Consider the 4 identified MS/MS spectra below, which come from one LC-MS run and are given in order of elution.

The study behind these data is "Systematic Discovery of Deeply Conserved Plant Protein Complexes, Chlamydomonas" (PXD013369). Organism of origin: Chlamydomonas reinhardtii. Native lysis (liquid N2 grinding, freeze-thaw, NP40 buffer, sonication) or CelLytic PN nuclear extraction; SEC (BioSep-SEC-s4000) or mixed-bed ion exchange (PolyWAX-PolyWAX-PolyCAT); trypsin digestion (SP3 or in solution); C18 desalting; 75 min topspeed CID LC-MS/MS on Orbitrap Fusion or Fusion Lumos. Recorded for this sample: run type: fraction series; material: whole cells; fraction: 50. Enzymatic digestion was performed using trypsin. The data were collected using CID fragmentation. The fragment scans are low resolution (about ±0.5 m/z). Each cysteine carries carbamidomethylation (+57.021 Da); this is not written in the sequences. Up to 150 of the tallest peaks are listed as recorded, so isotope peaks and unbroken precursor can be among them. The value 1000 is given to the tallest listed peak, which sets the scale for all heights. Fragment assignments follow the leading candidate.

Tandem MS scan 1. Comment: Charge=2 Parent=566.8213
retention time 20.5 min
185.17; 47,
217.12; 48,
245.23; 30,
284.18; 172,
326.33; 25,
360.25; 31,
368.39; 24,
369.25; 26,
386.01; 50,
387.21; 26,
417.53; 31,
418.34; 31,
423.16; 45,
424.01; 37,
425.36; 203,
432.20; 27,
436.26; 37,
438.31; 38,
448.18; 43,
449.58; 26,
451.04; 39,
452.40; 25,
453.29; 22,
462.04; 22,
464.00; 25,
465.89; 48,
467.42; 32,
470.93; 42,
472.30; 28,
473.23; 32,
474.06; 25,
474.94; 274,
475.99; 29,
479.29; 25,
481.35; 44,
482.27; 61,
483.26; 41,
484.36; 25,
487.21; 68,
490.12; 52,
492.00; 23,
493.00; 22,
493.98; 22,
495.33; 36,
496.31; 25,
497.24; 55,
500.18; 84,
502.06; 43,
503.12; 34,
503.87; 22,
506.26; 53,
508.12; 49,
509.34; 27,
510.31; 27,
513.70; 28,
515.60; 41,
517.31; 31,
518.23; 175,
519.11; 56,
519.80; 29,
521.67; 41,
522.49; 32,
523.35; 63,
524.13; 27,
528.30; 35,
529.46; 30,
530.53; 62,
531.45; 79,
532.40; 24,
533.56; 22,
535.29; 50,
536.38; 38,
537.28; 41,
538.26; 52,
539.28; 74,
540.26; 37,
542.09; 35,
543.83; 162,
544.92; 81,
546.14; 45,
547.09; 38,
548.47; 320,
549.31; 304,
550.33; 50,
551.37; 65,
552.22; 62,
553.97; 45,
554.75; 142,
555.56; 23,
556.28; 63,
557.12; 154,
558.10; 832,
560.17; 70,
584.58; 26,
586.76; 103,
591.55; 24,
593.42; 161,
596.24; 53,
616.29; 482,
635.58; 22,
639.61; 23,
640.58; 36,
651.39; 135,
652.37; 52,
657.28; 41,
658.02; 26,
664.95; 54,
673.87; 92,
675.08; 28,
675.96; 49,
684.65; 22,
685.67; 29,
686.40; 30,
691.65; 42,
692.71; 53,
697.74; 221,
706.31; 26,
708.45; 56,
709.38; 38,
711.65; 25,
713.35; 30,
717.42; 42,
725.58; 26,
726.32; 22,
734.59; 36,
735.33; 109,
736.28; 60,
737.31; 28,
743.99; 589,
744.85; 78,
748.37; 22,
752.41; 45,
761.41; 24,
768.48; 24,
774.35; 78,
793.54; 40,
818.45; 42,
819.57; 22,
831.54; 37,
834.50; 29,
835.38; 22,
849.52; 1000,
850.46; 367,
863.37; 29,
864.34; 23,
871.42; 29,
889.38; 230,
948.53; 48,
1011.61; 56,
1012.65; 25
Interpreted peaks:
m/z 651.39: y7
m/z 752.41: y8
m/z 849.52: y9
m/z 425.36: y9^2
m/z 948.53: y10
m/z 474.94: y10^2
m/z 185.17: b2
m/z 284.18: b3
m/z 482.27: b5
m/z 818.45: b9
m/z 735.33: y8-17
m/z 558.10: prec-18^2
m/z 652.37: y7 M+1
m/z 736.28: y8-17 M+1
m/z 819.57: b9 M+1
m/z 850.46: y9 M+1
Top candidate: SPVPTPAPAPAK
Probability correct: 99%
Measured neutral mass: 1131.628 Da

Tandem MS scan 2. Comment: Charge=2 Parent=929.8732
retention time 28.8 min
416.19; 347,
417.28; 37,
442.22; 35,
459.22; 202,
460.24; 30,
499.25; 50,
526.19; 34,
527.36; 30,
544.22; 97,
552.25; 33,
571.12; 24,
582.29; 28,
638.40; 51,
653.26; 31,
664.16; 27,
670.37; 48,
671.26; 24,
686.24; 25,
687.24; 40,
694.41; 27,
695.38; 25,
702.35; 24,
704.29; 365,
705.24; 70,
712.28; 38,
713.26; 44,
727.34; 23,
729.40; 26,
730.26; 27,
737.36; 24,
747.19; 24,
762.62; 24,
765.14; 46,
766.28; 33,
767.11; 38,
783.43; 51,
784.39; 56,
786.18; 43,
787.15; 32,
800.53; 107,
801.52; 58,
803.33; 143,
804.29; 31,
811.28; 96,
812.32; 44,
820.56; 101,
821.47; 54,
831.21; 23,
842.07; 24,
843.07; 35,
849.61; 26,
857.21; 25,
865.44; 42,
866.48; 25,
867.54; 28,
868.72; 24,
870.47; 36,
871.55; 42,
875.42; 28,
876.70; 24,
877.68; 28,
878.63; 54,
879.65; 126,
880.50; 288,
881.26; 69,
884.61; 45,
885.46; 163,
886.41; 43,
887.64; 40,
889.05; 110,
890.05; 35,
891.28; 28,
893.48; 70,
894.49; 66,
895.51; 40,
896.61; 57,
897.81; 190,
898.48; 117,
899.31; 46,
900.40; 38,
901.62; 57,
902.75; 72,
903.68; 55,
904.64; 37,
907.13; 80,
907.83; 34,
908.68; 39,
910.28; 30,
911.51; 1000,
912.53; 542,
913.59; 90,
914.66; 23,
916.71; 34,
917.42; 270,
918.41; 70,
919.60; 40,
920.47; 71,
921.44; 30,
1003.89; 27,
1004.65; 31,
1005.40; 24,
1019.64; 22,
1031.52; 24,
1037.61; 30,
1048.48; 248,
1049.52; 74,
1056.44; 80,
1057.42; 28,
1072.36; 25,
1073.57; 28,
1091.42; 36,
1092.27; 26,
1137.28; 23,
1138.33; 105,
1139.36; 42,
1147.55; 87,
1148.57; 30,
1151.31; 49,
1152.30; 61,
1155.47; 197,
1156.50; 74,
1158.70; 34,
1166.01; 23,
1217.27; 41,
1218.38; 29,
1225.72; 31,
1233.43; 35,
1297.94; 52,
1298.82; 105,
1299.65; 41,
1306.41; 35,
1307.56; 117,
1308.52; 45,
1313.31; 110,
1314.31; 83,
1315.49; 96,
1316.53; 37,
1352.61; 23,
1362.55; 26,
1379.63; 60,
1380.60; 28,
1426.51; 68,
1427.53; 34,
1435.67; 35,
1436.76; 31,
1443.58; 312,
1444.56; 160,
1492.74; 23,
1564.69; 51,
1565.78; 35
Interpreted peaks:
m/z 416.19: y4
m/z 544.22: y5
m/z 704.29: y6
m/z 803.33: y7
m/z 917.42: y8
m/z 459.22: y8^2
m/z 1048.48: y9
m/z 1147.55: y10
m/z 1307.56: y11
m/z 1435.67: y12
m/z 1564.69: y13
m/z 552.25: b4
m/z 712.28: b5
m/z 811.28: b6
m/z 1056.44: b8
m/z 1155.47: b9
m/z 1315.49: b10
m/z 1443.58: b11
m/z 687.24: y6-17
m/z 1138.33: b9-17
m/z 1426.51: b11-17
m/z 417.28: y4 M+1
m/z 705.24: y6 M+1
m/z 804.29: y7 M+1
m/z 812.32: b6 M+1
m/z 918.41: y8 M+1
m/z 1049.52: y9 M+1
m/z 1057.42: b8 M+1
m/z 1139.36: b9-17 M+1
m/z 1148.57: y10 M+1
m/z 1156.50: b9 M+1
m/z 1308.52: y11 M+1
m/z 1316.53: b10 M+1
m/z 1427.53: b11-17 M+1
m/z 1436.76: y12 M+1
m/z 1444.56: b11 M+1
m/z 1565.78: y13 M+1
Top candidate: M(+15.99)M(+15.99)EQCVMNVCQPGSR
Probability correct: 99%
Measured neutral mass: 1857.732 Da

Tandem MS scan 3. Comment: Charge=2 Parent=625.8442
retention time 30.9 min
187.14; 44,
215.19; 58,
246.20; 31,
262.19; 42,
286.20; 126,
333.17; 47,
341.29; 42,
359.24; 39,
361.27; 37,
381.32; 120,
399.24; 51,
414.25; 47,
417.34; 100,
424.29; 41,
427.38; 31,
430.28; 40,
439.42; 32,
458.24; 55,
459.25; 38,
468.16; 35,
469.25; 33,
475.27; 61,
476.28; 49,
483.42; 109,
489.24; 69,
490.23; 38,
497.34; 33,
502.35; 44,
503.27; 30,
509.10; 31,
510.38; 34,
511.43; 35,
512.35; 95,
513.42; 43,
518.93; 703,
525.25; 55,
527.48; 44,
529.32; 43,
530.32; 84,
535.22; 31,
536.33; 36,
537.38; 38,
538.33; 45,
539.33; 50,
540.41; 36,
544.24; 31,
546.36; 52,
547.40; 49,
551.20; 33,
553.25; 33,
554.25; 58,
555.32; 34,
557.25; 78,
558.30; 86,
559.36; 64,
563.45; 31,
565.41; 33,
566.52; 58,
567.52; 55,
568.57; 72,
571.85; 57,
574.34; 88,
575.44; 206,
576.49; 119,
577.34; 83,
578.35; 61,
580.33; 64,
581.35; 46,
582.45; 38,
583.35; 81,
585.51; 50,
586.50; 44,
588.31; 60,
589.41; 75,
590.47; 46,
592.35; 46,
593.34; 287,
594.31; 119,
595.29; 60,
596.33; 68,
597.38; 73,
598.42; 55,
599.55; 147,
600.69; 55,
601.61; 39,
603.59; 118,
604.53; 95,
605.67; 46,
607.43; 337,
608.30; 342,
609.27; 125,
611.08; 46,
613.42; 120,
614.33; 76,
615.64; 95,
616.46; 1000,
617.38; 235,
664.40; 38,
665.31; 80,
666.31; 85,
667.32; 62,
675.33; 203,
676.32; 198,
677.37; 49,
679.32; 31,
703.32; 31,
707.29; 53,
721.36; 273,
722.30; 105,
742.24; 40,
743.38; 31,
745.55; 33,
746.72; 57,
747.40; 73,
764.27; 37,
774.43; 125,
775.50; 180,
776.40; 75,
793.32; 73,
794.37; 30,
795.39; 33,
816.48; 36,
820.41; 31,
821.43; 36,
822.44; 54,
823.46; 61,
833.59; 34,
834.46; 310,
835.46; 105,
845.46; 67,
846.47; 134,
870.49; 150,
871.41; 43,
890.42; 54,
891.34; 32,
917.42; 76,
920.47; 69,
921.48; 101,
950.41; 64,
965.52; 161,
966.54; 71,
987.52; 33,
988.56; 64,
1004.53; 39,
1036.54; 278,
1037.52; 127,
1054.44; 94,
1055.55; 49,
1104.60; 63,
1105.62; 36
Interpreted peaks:
m/z 381.32: y3
m/z 593.34: y5
m/z 721.36: y6
m/z 834.46: y7
m/z 965.52: y8
m/z 483.42: y8^2
m/z 1036.54: y9
m/z 518.93: y9^2
m/z 575.44: y10^2
m/z 215.19: b2
m/z 286.20: b3
m/z 417.34: b4
m/z 530.32: b5
m/z 870.49: b8
m/z 1104.60: b10
m/z 816.48: y7-18
m/z 399.24: b4-18
m/z 512.35: b5-18
m/z 187.14: a2
m/z 616.46: prec-18^2
m/z 513.42: b5-18 M+1
m/z 594.31: y5 M+1
m/z 722.30: y6 M+1
m/z 835.46: y7 M+1
m/z 871.41: b8 M+1
m/z 966.54: y8 M+1
m/z 1037.52: y9 M+1
m/z 1105.62: b10 M+1
Top candidate: TLAMIKPDAYK
Probability correct: 99%
Measured neutral mass: 1249.674 Da

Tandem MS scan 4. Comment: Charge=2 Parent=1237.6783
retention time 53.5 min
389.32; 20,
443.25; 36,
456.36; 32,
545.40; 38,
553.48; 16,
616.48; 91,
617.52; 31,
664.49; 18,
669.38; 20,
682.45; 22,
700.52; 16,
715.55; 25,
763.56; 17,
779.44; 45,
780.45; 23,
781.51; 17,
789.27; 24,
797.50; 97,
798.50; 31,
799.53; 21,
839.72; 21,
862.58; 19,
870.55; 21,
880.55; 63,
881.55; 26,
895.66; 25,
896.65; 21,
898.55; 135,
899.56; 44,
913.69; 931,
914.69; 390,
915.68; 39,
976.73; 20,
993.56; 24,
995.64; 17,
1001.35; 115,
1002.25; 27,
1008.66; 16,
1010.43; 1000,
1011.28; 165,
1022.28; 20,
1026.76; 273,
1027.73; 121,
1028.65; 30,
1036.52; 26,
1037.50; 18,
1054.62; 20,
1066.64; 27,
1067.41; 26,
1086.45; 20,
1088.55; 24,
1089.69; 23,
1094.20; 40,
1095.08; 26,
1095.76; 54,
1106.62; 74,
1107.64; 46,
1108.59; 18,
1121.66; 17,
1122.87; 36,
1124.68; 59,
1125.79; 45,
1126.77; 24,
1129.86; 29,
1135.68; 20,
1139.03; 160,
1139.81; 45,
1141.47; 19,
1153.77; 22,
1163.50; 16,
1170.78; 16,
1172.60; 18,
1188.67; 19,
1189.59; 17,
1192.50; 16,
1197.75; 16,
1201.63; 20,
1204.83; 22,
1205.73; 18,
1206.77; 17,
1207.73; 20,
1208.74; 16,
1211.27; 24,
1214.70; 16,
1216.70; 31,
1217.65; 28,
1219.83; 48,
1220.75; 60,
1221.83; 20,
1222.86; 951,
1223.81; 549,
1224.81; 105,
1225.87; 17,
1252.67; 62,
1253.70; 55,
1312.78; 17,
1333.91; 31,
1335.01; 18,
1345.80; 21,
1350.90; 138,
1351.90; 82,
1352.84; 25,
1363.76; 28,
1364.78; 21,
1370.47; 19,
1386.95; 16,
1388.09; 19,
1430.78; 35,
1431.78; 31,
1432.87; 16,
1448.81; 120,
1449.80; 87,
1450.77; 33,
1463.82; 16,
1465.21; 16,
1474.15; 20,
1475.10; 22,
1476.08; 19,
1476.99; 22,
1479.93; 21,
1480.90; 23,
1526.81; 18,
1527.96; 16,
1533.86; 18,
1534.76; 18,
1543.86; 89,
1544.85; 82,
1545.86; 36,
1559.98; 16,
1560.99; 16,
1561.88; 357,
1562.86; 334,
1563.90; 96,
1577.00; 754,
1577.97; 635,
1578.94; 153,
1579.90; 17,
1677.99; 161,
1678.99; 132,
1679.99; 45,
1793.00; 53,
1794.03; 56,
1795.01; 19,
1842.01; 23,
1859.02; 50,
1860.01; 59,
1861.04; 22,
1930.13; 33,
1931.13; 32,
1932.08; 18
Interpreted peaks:
m/z 389.32: y3
m/z 545.40: y5
m/z 616.48: y6
m/z 715.55: y7
m/z 913.69: y9
m/z 1026.76: y10
m/z 1125.79: y11
m/z 1222.86: y12
m/z 1350.90: y13
m/z 1479.93: y14
m/z 1577.00: y15
m/z 1677.99: y16
m/z 1793.00: y17
m/z 1010.43: y19^2
m/z 1066.64: y20^2
m/z 1139.03: y22^2
m/z 456.36: b5
m/z 682.45: b7
m/z 797.50: b8
m/z 898.55: b9
m/z 1124.68: b11
m/z 1252.67: b12
m/z 1448.81: b14
m/z 1561.88: b15
m/z 1859.02: b18
m/z 1930.13: b19
m/z 895.66: y9-18
m/z 1204.83: y12-18
m/z 1333.91: y13-17
m/z 1001.35: y19-18^2
m/z 779.44: b8-18
m/z 880.55: b9-18
m/z 1106.62: b11-18
m/z 1430.78: b14-18
m/z 1543.86: b15-18
m/z 1842.01: b18-17
m/z 870.55: a9
m/z 617.52: y6 M+1
m/z 780.45: b8-18 M+1
m/z 899.56: b9 M+1
m/z 914.69: y9 M+1
m/z 1027.73: y10 M+1
m/z 1107.64: b11-18 M+1
m/z 1126.77: y11 M+1
m/z 1205.73: y12-18 M+1
m/z 1223.81: y12 M+1
m/z 1253.70: b12 M+1
m/z 1335.01: y13-17 M+1
m/z 1351.90: y13 M+1
m/z 1449.80: b14 M+1
m/z 1480.90: y14 M+1
m/z 1562.86: b15 M+1
m/z 1577.97: y15 M+1
m/z 1678.99: y16 M+1
m/z 1794.03: y17 M+1
m/z 1860.01: b18 M+1
m/z 1931.13: b19 M+1
Top candidate: VVSGLPEDTPEQPVLPTVAGVTLR
Probability correct: 99%
Measured neutral mass: 2473.342 Da